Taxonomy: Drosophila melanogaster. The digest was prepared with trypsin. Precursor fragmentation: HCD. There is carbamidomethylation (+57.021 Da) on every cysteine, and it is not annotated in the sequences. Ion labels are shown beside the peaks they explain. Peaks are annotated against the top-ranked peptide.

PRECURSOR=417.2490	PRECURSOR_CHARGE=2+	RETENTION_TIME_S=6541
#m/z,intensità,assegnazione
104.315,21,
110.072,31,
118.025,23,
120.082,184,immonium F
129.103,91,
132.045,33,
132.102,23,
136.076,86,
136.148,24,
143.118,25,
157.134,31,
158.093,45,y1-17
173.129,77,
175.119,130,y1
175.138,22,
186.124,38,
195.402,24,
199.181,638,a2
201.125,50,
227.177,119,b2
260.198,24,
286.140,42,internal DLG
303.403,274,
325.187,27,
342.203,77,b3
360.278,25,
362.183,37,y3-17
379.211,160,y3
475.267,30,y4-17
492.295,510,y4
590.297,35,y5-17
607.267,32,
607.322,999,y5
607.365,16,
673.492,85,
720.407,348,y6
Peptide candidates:
- LLDLGFR (very strong, 99%)
Modifications: none; Molecular formula: C39H64N10O10; Precursor error: +3.3 ppm; Bonds covered: 5 of 6; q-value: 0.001; From protein: Uncharacterized protein, isoform B (Dmel\CG7460, Q9VVK1); Location: 34-40; Neutral mass: 832.483 Da